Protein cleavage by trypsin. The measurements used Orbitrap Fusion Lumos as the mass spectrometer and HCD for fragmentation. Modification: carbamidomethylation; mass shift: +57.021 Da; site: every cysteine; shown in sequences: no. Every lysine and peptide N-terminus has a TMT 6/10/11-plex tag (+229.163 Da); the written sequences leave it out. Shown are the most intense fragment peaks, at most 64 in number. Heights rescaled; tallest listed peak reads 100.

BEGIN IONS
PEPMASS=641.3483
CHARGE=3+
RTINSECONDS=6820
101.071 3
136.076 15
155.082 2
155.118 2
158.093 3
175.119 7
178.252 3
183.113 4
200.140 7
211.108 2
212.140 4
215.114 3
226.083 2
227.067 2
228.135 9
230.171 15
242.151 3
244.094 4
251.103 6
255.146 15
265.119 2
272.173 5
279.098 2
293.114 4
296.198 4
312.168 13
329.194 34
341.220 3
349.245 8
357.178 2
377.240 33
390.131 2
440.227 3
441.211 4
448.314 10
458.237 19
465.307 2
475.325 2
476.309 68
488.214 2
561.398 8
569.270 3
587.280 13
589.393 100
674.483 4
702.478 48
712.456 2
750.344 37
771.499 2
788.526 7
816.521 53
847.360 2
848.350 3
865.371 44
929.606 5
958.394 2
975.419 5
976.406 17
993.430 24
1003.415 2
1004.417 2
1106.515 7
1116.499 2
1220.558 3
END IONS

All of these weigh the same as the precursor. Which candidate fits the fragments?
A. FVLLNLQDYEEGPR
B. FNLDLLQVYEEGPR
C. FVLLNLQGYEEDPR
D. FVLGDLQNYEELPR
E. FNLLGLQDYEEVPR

Choose A, FVLLNLQDYEEGPR. Match counts for b and y ions: 16 for A, 7 for B, 12 for C, 5 for D and 3 for E.

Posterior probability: 99%
Fragment annotation: 589.393 b3; 476.309 b2; 816.521 b5; 702.478 b4; 865.371 y7; 750.344 y6; 329.194 y3; 377.240 b1; 993.430 y8; 458.237 y4; 976.406 y8-NH3; 136.076 imm. Y; 255.146 y2-NH3; 230.171 tag ion; 312.168 y3-NH3; 587.280 y5; 448.314 a2; 228.135 internal LN; 561.398 a3; 349.245 a1; 175.119 y1; 200.140 internal LN-CO; 788.526 a5; 1106.515 y9; 251.103 internal DY-CO; 975.419 y8-H2O; 272.173 y2; 929.606 b6; 441.211 y4-NH3; 244.094 internal QD; 674.483 a4; 293.114 internal YE; 440.227 y4-H2O; 1220.558 y10; 569.270 y5-H2O; 158.093 y1-NH3; 242.151 internal LQ; 848.350 y7-NH3; 101.071 imm. Q; 341.220 internal LLN; 279.098 internal DY; 488.214 y8-H2O 2+; 265.119 internal YE-CO; 847.360 y7-H2O; 155.082 internal GP; 357.178 internal LQD